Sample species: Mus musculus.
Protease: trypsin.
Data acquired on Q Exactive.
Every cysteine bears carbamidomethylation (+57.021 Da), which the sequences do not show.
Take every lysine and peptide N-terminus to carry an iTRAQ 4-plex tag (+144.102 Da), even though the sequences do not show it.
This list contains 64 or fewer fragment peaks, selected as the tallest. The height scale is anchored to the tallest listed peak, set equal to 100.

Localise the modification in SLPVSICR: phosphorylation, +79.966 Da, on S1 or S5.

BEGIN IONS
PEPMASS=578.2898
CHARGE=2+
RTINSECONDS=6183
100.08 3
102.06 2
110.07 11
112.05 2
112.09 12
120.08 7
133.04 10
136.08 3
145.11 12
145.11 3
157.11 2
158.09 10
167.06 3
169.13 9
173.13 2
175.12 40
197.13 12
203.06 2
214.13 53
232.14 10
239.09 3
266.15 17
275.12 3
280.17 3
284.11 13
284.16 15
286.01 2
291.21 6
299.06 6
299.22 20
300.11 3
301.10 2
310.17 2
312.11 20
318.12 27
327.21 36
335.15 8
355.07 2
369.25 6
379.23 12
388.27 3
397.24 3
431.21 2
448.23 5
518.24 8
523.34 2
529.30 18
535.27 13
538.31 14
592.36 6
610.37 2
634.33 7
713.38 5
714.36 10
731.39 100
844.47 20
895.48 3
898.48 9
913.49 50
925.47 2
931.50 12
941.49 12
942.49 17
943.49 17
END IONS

Looking at b1 at 312.11, y6 at 731.39 and y7 at 844.47, the match is with S1, not with S5. The peptide is S[Phospho]LPVSICR; the site is S1.

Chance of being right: 99%
Fragment assignments: y1 175.12 | y2 335.15 | y3 448.23 | y4 535.27 | y5 634.33 | y6 731.39 | y7 844.47 | b1 312.11 | y1-H2O 157.11 | y1-NH3 158.09 | y2-NH3 318.12 | y3-NH3 431.21 | y4-NH3 518.24 | y6-H2O 713.38 | y6-NH3 714.36 | b2-H3PO4 327.21 | b4-H3PO4 523.34 | b5-H3PO4 610.37 | a1 284.11 | precursor-H3PO4++ 529.30 | internal-PV-CO 169.13 | internal-PV 197.13 | internal-PVS-H2O 266.15 | internal-PVS 284.16 | internal-LPVS 397.24 | Imm-R-NH3 112.09 | Imm-C(cam) 133.04 | whole tag 145.11